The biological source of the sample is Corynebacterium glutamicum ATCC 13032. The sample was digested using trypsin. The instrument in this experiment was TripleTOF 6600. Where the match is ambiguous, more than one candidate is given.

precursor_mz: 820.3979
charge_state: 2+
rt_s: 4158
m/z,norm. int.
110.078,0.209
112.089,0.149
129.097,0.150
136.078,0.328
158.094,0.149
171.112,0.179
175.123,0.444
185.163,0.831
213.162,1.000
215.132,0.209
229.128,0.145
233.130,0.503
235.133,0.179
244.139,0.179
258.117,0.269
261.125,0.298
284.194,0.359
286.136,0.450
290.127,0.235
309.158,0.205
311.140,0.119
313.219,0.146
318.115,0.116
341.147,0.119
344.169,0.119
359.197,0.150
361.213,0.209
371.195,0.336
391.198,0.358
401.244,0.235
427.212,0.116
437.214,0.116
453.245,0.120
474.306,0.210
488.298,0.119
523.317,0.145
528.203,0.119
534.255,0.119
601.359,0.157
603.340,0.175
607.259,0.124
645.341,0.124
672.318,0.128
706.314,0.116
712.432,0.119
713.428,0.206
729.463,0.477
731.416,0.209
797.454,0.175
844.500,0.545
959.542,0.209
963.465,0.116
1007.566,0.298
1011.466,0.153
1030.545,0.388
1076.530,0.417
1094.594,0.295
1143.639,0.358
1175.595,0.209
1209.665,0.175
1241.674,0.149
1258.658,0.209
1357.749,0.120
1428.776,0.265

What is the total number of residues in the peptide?
Number of residues: 14.

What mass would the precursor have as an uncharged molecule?
1638.781 Da, calculated as (m/z − 1.00728) × 2.

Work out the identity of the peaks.
112.089 is imm(R-NH3) | 136.078 is imm(Y) | 158.094 is y1-NH3 | 175.123 is y1 | 244.139 is y2-H2O | 361.213 is y3 | 474.306 is y4 | 528.203 is b5-H2O | 603.340 is y5 | 731.416 is y6 | 844.500 is y7 | 1007.566 is y8 | 1094.594 is y9

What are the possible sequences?
IDDSDSYIQEIVSR
How sure: 99%
Runners-up: nothing close
Probable co-eluting peptide: VIAVDIADDKLELAR/2 at m/z 820.96, with 213.162 is b2 | 729.463 is y6 | 1143.639 is y10 | 1357.749 is y12 | 1428.776 is y13